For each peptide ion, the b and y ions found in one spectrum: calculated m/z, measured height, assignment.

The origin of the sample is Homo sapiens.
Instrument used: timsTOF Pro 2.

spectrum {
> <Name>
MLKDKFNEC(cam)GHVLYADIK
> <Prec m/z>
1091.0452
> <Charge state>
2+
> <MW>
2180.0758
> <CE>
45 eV
n | Ion m/z | intensity (%) | label
:--- | :--- | :--- | :---
1 | 446.261 | 100.0 | y4
2 | 488.254 | 75.3 | b4
3 | 609.324 | 58.1 | y5
4 | 821.477 | 57.0 | y7
5 | 877.460 | 77.4 | b7
}

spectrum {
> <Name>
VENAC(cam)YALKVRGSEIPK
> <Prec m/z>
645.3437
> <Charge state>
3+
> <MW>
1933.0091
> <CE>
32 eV
n | Ion m/z | intensity (%) | label
:--- | :--- | :--- | :---
1 | 229.118 | 58.3 | b2
2 | 244.166 | 38.5 | y2
3 | 343.161 | 42.9 | b3
4 | 414.198 | 45.3 | b4
5 | 443.261 | 27.1 | y8 2+
6 | 507.309 | 53.9 | y9 2+
7 | 563.851 | 29.2 | y10 2+
8 | 574.229 | 44.1 | b5
9 | 680.901 | 62.0 | y12 2+
10 | 760.916 | 96.8 | y13 2+
11 | 786.447 | 34.0 | y7
12 | 789.391 | 45.3 | b14 2+
13 | 796.435 | 48.2 | y14 2+
14 | 845.933 | 54.2 | b15 2+
15 | 853.456 | 100.0 | y15 2+
16 | 885.515 | 27.9 | y8
17 | 917.978 | 52.2 | y16 2+
18 | 1013.610 | 46.6 | y9
19 | 1049.508 | 49.8 | b9
20 | 1126.694 | 21.9 | y10
21 | 1148.577 | 23.9 | b10
22 | 1197.731 | 40.5 | y11
}

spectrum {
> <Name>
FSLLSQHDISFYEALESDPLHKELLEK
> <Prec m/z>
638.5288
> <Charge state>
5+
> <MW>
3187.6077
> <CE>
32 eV
n | Ion m/z | intensity (%) | label
:--- | :--- | :--- | :---
1 | 235.108 | 28.8 | b2
2 | 389.239 | 29.5 | y3
3 | 502.324 | 38.1 | y4
4 | 521.272 | 23.2 | b9 2+
5 | 553.832 | 62.9 | y9 2+
6 | 564.788 | 30.8 | b10 2+
7 | 631.366 | 27.5 | y5
8 | 638.322 | 34.8 | b11 2+
9 | 654.862 | 28.8 | y11 2+
10 | 719.383 | 33.1 | y12 2+
11 | 759.461 | 24.8 | y6
12 | 775.925 | 37.4 | y13 2+
13 | 784.375 | 46.4 | b13 2+
14 | 811.443 | 100.0 | y14 2+
15 | 875.965 | 53.7 | y15 2+
16 | 896.520 | 14.2 | y7
17 | 928.452 | 16.6 | b8
18 | 957.496 | 29.5 | y16 2+
19 | 984.473 | 7.3 | b17 2+
20 | 1041.536 | 47.3 | b9
21 | 1106.657 | 34.8 | y9
22 | 1128.568 | 28.8 | b10
23 | 1221.684 | 12.6 | y10
24 | 1275.637 | 18.5 | b11
25 | 1437.758 | 32.8 | y12
}

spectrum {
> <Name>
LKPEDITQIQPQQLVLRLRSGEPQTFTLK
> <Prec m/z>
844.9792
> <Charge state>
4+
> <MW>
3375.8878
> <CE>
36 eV
n | Ion m/z | intensity (%) | label
:--- | :--- | :--- | :---
1 | 242.186 | 57.2 | b2
2 | 260.197 | 97.1 | y2
3 | 463.253 | 37.0 | b8 2+
4 | 583.309 | 100.0 | b5
5 | 583.824 | 82.6 | b10 2+
6 | 696.380 | 50.0 | b12 2+
7 | 696.393 | 62.3 | b6
8 | 816.951 | 22.5 | b14 2+
9 | 834.472 | 51.5 | y7
10 | 1020.536 | 67.4 | y9
11 | 1038.583 | 37.0 | b9
12 | 1106.134 | 50.0 | y19 2+
13 | 1166.642 | 40.6 | b10
14 | 1170.163 | 59.4 | y20 2+
15 | 1226.705 | 89.8 | y21 2+
}

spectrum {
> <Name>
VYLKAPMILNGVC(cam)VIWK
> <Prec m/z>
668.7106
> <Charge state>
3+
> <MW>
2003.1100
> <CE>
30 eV
n | Ion m/z | intensity (%) | label
:--- | :--- | :--- | :---
1 | 333.192 | 47.4 | y2
2 | 458.770 | 80.1 | b8 2+
3 | 488.258 | 100.0 | y8 2+
4 | 575.355 | 25.1 | b5
5 | 672.408 | 74.3 | b6
6 | 705.375 | 39.8 | y5
7 | 750.907 | 33.9 | y13 2+
8 | 803.448 | 55.0 | b7
9 | 804.444 | 40.4 | y6
10 | 861.465 | 45.0 | y7
11 | 916.532 | 29.2 | b8
12 | 975.508 | 46.8 | y8
13 | 1088.592 | 26.9 | y9
}

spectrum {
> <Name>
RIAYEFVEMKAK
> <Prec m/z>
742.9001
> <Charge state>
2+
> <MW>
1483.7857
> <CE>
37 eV
n | Ion m/z | intensity (%) | label
:--- | :--- | :--- | :---
1 | 341.230 | 67.2 | b3
2 | 346.245 | 62.6 | y3
3 | 477.285 | 100.0 | y4
4 | 633.336 | 75.6 | b5
5 | 780.404 | 58.8 | b6
6 | 879.472 | 69.5 | b7
7 | 981.507 | 56.5 | y8
8 | 1008.515 | 71.8 | b8
9 | 1139.555 | 50.4 | b9
10 | 1338.688 | 77.1 | b11
}

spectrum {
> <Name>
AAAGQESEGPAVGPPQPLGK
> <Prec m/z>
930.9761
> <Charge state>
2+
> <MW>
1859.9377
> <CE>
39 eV
n | Ion m/z | intensity (%) | label
:--- | :--- | :--- | :---
1 | 204.134 | 100.0 | y2
2 | 414.271 | 70.1 | y4
3 | 528.241 | 94.9 | b6
4 | 639.382 | 64.9 | y6
5 | 736.435 | 98.3 | y7
6 | 744.316 | 20.5 | b8
7 | 793.457 | 79.5 | y8
8 | 801.337 | 41.9 | b9
9 | 898.390 | 51.3 | b10
10 | 963.562 | 37.6 | y10
11 | 969.427 | 85.4 | b11
12 | 1060.615 | 81.2 | y11
13 | 1068.496 | 23.1 | b12
14 | 1117.636 | 74.4 | y12
}